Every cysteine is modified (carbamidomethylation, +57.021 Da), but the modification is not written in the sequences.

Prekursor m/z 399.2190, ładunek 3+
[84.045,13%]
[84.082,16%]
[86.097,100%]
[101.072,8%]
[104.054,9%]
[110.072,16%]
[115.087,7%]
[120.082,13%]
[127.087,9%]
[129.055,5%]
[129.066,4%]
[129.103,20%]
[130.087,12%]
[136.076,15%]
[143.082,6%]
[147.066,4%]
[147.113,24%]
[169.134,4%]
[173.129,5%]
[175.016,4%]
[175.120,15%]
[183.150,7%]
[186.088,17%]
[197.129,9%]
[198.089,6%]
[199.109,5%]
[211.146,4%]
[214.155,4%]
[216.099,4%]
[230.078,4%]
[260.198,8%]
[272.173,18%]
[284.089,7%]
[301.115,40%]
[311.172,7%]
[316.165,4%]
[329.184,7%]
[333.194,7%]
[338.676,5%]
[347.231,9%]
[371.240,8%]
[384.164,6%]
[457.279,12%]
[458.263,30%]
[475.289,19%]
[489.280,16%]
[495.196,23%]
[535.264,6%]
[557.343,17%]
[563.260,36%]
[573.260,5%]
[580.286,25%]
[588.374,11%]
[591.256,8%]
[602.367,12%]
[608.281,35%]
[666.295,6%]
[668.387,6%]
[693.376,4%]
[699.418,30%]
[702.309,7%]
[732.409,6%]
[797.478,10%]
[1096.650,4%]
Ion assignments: [(84.045, "immonium Q-NH3"), (84.082, "immonium K-NH3"), (86.097, "immonium L/I"), (101.072, "immonium Q"), (110.072, "immonium H"), (129.103, "y1-H2O"), (130.087, "y1-NH3"), (147.113, "y1"), (260.198, "y2"), (311.172, "internal IQS-H2O"), (329.184, "internal IQS"), (347.231, "y3"), (457.279, "y4-H2O"), (458.263, "y4-NH3"), (475.289, "y4"), (495.196, "b5"), (580.286, "a6"), (588.374, "y5"), (591.256, "b6-NH3"), (608.281, "b6")]
Plausible peptides:
1. GDHGQLIQSIK (very strong)
Mods: none; Chemical formula: C51H86N16O17; Calculated monoisotopic mass: 1194.6357 Da; Matched intensity: 49%; Cleavages seen: 6 of 10; Stretches of unproven order: G1-Q5

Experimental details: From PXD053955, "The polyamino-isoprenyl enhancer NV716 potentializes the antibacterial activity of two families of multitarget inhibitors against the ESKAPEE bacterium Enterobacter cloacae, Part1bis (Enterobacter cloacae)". The sample is from Enterobacter cloacae. Sample details: strain: ATCC 23355; material: cell lysate; extract: streptavidin enrichment of click-labelled proteins. For digestion, trypsin was used. Analysis was carried out on Q Exactive Plus. Fragments with a clear isotope pattern were recalculated as singly charged ions.